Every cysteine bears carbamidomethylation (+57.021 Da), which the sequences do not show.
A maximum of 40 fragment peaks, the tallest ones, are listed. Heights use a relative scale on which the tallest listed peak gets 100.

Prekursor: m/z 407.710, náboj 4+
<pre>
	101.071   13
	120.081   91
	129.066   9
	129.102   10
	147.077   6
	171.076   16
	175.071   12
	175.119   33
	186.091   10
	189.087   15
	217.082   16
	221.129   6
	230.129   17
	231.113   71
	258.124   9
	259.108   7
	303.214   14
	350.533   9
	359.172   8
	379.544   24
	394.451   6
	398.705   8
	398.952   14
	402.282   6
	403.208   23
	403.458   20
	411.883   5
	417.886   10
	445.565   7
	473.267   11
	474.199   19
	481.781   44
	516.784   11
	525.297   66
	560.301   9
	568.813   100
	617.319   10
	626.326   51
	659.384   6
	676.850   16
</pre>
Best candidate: QFTDSSFREQVKR (confidence 99%)
Mods: none | Chemical formula: C70H110N22O23 | Calculated mass: 1626.8114 Da | Intensity explained: 79% | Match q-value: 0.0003 | Protein's organism: Mus musculus | Precursor neutral mass: 1626.811 Da
Ions assigned:
y1	175.119
y2	303.214
y3	402.282
y5	659.384
y7^2	481.781
y8^2	525.297
y8^3	350.533
y9^2	568.813
y9^3	379.544
y10^2	626.326
y10^3	417.886
y11^2	676.850
y7-17^2	473.267
y8-17^2	516.784
y9-17^2	560.301
y10-18^2	617.319
b2-18	258.124
b2-17	259.108
b3-18	359.172
b4-18	474.199
a1	101.071
p-18^4	403.208
p-17^4	403.458
SS-28 internal	147.077
SS internal	175.071
TD-28 internal	189.087
TD internal	217.082
Imm-F	120.081

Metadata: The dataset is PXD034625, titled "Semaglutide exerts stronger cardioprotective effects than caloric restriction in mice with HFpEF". Derived from Mus musculus. Proteins were digested with trypsin. Fragmentation by HCD.